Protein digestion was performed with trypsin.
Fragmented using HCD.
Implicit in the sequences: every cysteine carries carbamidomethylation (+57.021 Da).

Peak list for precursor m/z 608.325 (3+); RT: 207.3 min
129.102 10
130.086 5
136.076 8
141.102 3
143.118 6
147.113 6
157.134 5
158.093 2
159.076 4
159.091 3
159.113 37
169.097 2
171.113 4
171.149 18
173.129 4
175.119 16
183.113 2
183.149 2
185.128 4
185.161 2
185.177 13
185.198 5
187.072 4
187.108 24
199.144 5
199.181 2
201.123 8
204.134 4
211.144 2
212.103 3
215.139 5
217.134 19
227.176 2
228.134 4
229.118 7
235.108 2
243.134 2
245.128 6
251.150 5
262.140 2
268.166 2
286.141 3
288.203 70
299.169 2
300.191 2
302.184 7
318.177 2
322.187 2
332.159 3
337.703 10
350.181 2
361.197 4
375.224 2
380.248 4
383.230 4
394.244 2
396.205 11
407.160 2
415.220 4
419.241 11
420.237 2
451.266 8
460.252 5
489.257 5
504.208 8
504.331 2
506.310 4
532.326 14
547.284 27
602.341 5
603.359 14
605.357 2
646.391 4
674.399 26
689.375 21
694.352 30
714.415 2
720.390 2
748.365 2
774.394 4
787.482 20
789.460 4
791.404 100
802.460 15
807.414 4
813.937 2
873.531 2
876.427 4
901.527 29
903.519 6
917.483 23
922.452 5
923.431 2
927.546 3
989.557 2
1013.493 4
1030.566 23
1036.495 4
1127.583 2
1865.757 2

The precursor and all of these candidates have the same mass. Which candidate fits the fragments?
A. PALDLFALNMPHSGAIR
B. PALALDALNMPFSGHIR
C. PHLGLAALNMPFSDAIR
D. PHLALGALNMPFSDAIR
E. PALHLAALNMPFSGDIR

E = PALHLAALNMPFSGDIR.

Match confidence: firm
Ion assignments:
* 141.102 = a2
* 157.134 = int AL-CO
* 158.093 = y1-NH3
* 169.097 = b2
* 175.119 = y1
* 185.128 = int AL
* 201.123 = int DI-CO
* 217.134 = int PF-CO
* 228.134 = int LN
* 229.118 = int DI
* 235.108 = int FS
* 245.128 = int PF
* 251.150 = int LH
* 286.141 = int GDI
* 288.203 = y2
* 299.169 = int ALN
* 302.184 = b6++
* 322.187 = int ALH
* 332.159 = int PFS
* 337.703 = b7++
* 394.244 = b8++
* 396.205 = y7++
* 419.241 = b4
* 451.266 = b9++
* 460.252 = y4
* 504.208 = int PFSGD
* 504.331 = a5
* 532.326 = b5
* 547.284 = y5
* 603.359 = b6
* 674.399 = b7
* 694.352 = y6
* 787.482 = b8
* 791.404 = y7
* 873.531 = a9
* 901.527 = b9
* 922.452 = y8
* 1036.495 = y9